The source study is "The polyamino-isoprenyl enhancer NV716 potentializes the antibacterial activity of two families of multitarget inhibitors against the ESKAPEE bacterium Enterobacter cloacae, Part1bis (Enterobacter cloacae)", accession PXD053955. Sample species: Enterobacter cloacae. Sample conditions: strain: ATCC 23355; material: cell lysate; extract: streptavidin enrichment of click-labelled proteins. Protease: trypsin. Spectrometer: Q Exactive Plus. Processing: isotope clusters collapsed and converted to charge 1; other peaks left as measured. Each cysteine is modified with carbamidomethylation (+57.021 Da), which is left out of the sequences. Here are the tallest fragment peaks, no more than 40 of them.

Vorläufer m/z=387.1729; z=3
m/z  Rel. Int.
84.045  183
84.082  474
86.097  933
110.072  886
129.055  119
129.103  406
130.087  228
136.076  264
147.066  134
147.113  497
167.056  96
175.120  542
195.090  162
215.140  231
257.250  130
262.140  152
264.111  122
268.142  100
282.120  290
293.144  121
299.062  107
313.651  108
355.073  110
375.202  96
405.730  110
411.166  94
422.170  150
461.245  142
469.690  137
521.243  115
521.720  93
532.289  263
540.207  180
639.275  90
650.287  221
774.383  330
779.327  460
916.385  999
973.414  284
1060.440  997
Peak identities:
y1 +K: 147.113
y2 +D: 262.140
y3 +C: 422.170
y4 +V: 521.243
y5 +E: 650.287
y6 +E: 779.327
y7 +H: 916.385
y8 +G: 973.414
y9 +S: 1060.440
b6: 639.275
y1-H2O: 129.103
y1-NH3: 130.087
y9-H2O²⁺: 521.720
int(GH): 195.090
int(SGH-H2O): 264.111
int(SGH): 282.120
int(SGHE): 411.166
imm. E-H2O: 84.045
imm. K-NH3: 84.082
imm. H: 110.072
First choice: VSGHEEVCDK
Match probability: 0.99
Mods: only the fixed ones
Calculated mass: 1158.4975 Da
Intensity explained: 62%
Bond coverage: 9 of 9
Measured neutral mass: 1158.497 Da
Stretches of unproven order: none